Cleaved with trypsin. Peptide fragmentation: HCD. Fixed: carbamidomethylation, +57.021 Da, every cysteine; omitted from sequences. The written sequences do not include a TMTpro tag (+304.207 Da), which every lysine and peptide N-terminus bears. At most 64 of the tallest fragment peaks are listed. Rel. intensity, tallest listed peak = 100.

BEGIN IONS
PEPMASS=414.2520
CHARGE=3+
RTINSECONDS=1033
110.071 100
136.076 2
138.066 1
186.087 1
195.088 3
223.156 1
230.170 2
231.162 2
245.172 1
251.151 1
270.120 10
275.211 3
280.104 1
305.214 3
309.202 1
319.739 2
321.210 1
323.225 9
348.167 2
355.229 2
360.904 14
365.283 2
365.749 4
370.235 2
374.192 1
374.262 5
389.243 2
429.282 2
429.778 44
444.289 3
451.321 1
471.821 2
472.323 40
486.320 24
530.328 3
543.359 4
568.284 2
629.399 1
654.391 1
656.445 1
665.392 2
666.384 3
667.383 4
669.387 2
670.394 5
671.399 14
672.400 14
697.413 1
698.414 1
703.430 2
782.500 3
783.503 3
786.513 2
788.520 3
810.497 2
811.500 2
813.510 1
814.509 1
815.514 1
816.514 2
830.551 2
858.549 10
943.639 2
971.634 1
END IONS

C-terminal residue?
Glycine (G).

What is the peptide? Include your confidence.
RVLGQLHGG
Match confidence: 90%

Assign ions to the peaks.
ion	m/z
y3	270.120
y6	568.284
b1(2+)	231.162
b4(2+)	365.749
b5	858.549
b5(2+)	429.778
b6	971.634
b6(2+)	486.320
b2-NH3	543.359
b3-NH3	656.445
a5	830.551
a6	943.639
int(GQ)	186.087
int(HG)	195.088
int(LH-CO)	223.156
int(LH)	251.151
imm. H	110.071
cleaved tag	305.214